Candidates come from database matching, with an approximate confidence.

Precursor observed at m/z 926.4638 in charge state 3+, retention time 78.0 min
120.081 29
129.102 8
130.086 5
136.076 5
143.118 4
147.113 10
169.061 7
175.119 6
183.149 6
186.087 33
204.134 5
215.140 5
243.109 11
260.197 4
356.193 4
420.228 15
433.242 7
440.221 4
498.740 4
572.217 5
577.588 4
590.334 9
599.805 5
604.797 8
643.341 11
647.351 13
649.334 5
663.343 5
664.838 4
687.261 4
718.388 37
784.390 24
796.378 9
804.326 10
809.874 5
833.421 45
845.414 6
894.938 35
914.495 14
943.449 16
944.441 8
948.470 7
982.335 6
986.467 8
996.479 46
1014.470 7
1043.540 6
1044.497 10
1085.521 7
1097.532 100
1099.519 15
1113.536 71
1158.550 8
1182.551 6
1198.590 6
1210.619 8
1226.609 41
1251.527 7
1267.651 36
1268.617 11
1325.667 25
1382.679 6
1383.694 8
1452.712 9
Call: GTC[Carbamidomethyl]AEERPIVLVGQGITYDAGGLC[Carbamidomethyl]LK
Posterior probability: 0.99
Could also be: -
Bonds covered: 16 of 25; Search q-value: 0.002; Protein: Cytosol aminopeptidase (S-Lap1, Q9VSM6); Measured neutral mass: 2776.370 Da
Identified fragments: 129.10 = y1-H2O; 130.09 = y1-NH3; 136.08 = Y immonium; 147.11 = y1; 186.09 = int. GQ; 215.14 = int. IT; 243.11 = int. GQG; 260.20 = y2; 356.19 = int. GQGI; 420.23 = y3; 498.74 = y9²⁺; 590.33 = y5; 604.80 = b11-H2O²⁺; 647.35 = y6; 663.34 = b12²⁺; 718.39 = y7; 784.39 = b15²⁺; 804.33 = b7; 833.42 = y8; 986.47 = a9; 996.48 = y9; 1014.47 = b9; 1085.52 = b21-H2O²⁺; 1097.53 = y10; 1113.54 = b10; 1210.62 = y11; 1226.61 = b11; 1267.65 = y12; 1325.67 = b12; 1452.71 = y14

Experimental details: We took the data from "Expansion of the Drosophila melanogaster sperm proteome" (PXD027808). The analysed material came from Drosophila melanogaster. Conditions of this sample: strain: w1118; material: sperm from seminal vesicles; time: 7 days old; medium: cornmeal medium. The digestion used trypsin. Instrument for these spectra: Q Exactive.